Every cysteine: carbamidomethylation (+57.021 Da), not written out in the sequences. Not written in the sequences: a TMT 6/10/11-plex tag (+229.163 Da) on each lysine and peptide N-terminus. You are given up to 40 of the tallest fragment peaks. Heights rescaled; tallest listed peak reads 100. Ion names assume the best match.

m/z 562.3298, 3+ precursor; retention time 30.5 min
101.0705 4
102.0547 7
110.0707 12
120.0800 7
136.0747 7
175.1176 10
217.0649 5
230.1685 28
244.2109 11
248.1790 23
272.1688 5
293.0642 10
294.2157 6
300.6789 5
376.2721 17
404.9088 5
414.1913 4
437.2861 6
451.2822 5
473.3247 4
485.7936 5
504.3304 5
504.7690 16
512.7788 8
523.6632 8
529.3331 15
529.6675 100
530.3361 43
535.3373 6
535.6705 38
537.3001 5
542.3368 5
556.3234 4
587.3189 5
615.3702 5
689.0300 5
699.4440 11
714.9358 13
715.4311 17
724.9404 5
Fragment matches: 376.2721 is y1; 504.3304 is y2; 294.2157 is b1^2; 451.2822 is b3^2; 485.7936 is b4-H3PO4^2; 542.3368 is b5-H3PO4^2; 529.6675 is precursor-H3PO4^3; 556.3234 is precursor-H2O^3; 101.0705 is imm(Q); 230.1685 is whole tag
Candidate: KWQS[+79.9663]IQK [98%]
Calculated monoisotopic mass: 1683.9682 Da
Error: -0.4 ppm
Matched intensity: 36%
Bond coverage: 4 of 6
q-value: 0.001
Protein match: Formin-binding protein 4 (fnbp4, F1QGN0)

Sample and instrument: The sample analysed here came from Danio rerio. Sample details: material: liver; extract: IMAC phosphopeptide enrichment; tmt mix: wild type and elovl6 knockout livers. Proteolytic enzyme: trypsin. Spectra from Q Exactive Plus, fragmentation method HCD.